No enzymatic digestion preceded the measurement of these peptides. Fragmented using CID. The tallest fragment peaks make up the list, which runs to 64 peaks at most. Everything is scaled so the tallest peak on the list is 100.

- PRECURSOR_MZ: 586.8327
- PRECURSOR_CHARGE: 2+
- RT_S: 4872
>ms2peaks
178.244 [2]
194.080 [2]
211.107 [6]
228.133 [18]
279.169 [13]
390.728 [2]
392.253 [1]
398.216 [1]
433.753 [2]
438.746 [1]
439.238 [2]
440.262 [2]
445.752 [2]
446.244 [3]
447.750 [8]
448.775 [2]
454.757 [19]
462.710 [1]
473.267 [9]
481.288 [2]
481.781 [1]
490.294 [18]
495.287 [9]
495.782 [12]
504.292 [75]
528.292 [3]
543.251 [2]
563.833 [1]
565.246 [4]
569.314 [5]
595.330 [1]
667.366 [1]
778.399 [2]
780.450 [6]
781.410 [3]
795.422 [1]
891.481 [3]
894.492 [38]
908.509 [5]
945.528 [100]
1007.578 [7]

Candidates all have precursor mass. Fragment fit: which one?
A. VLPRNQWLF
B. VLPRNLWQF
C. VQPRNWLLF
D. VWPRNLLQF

C.

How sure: near certain, 99%
Peaks accounted for:
211.107 → b2-NH3
228.133 → b2
279.169 → y2
392.253 → y3
438.746 → b7-H2O(2+)
439.238 → b7-NH3(2+)
447.750 → b7(2+)
473.267 → y7(2+)
481.288 → b4
495.287 → b8-H2O(2+)
495.782 → b8-NH3(2+)
504.292 → b8(2+)
595.330 → b5
667.366 → int. PRNWL
780.450 → int. PRNWLL
781.410 → b6
894.492 → b7
945.528 → y7
1007.578 → b8